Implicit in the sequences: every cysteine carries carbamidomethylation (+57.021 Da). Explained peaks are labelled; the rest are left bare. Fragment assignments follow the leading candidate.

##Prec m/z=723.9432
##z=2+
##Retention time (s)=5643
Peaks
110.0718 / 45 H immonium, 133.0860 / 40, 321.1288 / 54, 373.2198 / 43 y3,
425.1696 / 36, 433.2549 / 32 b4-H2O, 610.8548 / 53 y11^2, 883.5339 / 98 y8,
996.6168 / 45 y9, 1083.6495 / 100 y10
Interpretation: ILHSINALLVPTR - fairly high, 90%
PTMs: none | Elemental formula: C66H115N19O17 | Calculated mass: 1445.8718 Da | Explained intensity: 76% | Cleavages seen: 5 of 12 | Protein match: FAS1 domain-containing protein (CHLRE_09g394200v5, A0A2K3DDA0) | Position in protein: 201-213 | Organism: Chlamydomonas reinhardtii | Order not shown by the fragments: N6-V10, P11-R13

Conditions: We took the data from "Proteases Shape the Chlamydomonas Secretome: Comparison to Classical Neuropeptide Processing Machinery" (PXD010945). The sample was taken from Chlamydomonas reinhardtii. Conditions of this sample: material: soluble secretome of mating gametes; extract: SDS-PAGE gel slice, tryptic digest. For digestion, trypsin was used. MS/MS acquired on Orbitrap Fusion.